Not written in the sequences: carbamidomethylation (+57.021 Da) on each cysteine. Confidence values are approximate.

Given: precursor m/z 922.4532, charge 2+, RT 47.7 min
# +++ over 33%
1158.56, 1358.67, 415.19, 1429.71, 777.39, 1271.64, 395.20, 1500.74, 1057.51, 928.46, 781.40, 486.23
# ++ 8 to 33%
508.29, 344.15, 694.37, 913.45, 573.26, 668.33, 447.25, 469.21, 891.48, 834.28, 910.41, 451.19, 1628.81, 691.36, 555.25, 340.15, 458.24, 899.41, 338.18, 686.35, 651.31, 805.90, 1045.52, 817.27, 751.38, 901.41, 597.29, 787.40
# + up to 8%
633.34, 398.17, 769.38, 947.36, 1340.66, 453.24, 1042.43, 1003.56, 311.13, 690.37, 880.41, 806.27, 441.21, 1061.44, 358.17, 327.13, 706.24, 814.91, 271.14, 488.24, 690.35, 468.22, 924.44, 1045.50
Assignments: 338.18 is y2+, 395.20 is y3+, 508.29 is y4+, 694.37 is y5+, 781.40 is y6+, 928.46 is y7+, 1057.51 is y8+, 1158.56 is y9+, 1271.64 is y10+, 1358.67 is y11+, 1429.71 is y12+, 1500.74 is y13+, 1628.81 is y14+, 814.91 is y14++, 344.15 is b3+, 415.19 is b4+, 486.23 is b5+, 573.26 is b6+, 686.35 is b7+, 787.40 is b8+, 1340.66 is y11-H2O+, 805.90 is y14-H2O++, 327.13 is b3-NH3+, 398.17 is b4-NH3+, 468.22 is b5-H2O+, 469.21 is b5-NH3+, 555.25 is b6-H2O+, 668.33 is b7-H2O+, 769.38 is b8-H2O+, 899.41 is b9-NH3+, 1045.50 is b10-H2O+, 458.24 is a5+, 913.45 is precursor-H2O++, 271.14 is int QAA
Peptide candidates:
1. SQQAASLTEFSWLGYR | 99%
Chemical formula: C83H122N22O26 | Monoisotopic mass: 1842.8901 Da | Intensity explained: 74% | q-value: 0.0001

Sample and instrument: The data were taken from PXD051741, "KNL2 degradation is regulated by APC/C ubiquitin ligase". Origin (species): Arabidopsis thaliana. The sample: extract: IgG bead affinity purification, in-gel tryptic digest. Peptides were generated by digestion with trypsin. Instrument of acquisition: maXis.